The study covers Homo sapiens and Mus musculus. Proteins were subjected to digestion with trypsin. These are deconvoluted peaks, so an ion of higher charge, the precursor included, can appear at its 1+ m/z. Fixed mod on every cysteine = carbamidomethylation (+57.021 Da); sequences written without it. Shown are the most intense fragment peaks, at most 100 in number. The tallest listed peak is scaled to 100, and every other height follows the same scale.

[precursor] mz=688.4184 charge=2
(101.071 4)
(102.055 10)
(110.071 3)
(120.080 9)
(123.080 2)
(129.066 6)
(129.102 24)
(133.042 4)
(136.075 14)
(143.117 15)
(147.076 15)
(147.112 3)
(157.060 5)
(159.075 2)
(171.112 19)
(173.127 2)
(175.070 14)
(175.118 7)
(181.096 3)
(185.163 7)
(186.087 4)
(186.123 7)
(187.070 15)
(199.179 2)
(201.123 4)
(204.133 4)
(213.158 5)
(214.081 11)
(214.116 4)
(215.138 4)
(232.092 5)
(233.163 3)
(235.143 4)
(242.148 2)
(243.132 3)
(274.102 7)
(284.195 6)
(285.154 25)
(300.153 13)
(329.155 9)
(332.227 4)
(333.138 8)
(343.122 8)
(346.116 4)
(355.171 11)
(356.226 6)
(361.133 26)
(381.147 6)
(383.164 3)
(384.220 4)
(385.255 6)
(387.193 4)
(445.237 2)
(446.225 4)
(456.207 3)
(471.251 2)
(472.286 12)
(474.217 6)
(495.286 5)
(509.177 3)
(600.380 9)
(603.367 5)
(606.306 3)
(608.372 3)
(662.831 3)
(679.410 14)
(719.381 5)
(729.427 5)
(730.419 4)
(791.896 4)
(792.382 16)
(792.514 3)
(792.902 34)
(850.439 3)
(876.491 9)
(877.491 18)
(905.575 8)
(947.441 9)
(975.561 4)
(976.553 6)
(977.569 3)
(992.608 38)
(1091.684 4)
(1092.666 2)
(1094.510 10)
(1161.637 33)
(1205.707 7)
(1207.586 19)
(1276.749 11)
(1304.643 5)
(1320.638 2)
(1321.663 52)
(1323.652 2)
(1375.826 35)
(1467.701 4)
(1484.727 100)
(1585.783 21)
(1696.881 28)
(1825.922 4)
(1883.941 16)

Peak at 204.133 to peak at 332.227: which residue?
The gap amounts to 128.094; the matching residue is lysine (K) at residue mass 128.095.

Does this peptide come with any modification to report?
Nope.

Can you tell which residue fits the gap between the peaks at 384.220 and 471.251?
The observed gap, 87.031, agrees with the residue mass of serine (S), 87.032.

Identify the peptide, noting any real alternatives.
1. VANVSLLALYKGK [99%]

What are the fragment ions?
147.112 -> y1+ | 204.133 -> y2+ | 332.227 -> y3+ | 495.286 -> y4+ | 608.372 -> y5+ | 679.410 -> y6+ | 905.575 -> y8+ | 992.608 -> y9+ | 1091.684 -> y10+ | 1205.707 -> y11+ | 603.367 -> y11++ | 1276.749 -> y12+ | 171.112 -> b2+ | 285.154 -> b3+ | 384.220 -> b4+ | 471.251 -> b5+ | 129.102 -> y1-H2O+ | 186.123 -> y2-H2O+ | 143.117 -> a2+ | 356.226 -> a4+ | 1375.826 -> prec+ | 136.075 -> imm Y

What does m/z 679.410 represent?
The peak at m/z 679.410 comes from y6+, that is, the last 6 residues (ALYKGK), charge 1+.